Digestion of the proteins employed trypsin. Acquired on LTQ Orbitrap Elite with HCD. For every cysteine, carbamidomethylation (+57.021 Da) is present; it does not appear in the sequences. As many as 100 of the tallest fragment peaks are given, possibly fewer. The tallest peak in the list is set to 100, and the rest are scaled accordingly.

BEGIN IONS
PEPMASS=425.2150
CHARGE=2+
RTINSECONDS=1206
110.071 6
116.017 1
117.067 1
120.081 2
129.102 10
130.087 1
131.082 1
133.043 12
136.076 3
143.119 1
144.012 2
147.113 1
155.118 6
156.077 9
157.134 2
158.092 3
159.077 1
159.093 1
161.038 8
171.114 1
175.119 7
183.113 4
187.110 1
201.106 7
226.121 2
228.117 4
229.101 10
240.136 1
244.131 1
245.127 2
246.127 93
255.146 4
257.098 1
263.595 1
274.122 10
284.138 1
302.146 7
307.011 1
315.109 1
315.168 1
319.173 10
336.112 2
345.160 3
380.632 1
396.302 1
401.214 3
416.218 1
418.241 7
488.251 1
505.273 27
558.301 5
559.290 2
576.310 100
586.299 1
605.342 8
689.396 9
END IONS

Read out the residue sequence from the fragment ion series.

Precursor at m/z 425.2150 and 2+, hence neutral mass 848.415 Da.

y series, C-terminal end first, starting from the mass of water plus a proton (19.018):
y1 175.119: +156.101 = R
y3 319.173: +144.054 = tentatively G + S, order unknown
y4 418.241: +99.068 = V
y5 505.273: +87.032 = S
y6 576.310: +71.037 = A
y7 689.396: +113.086 = L/I
End of the y ladder to MH+: 160.03 = C(+57.02)

Start at 1.007 (a proton) and follow the b series from the N-terminus:
b2 274.122: +273.115 = tentatively C(+57.02) + L/I, or S + W, order unknown
b3 345.160: +71.038 = A

Sequence with mass gaps: CLASV{144.054}R. L = Leu or Ile.

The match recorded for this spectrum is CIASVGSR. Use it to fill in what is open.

The gap of 144.054 is GS, calculated 144.053.
Total: 848.417 Da calculated, 848.415 Da from the precursor.

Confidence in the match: 99%
Explained peaks: {"131.082": "int. AS-CO", "133.043": "a1", "158.092": "y1-NH3", "159.077": "int. AS", "175.119": "y1", "187.110": "int. SV", "226.121": "int. SVG-H2O", "244.131": "int. SVG", "245.127": "y2-NH3", "246.127": "a2", "274.122": "b2", "302.146": "y3-NH3", "315.168": "int. ASVG", "319.173": "y3", "345.160": "b3", "401.214": "y4-NH3", "418.241": "y4", "488.251": "y5-NH3", "505.273": "y5", "558.301": "y6-H2O", "559.290": "y6-NH3", "576.310": "y6", "689.396": "y7"}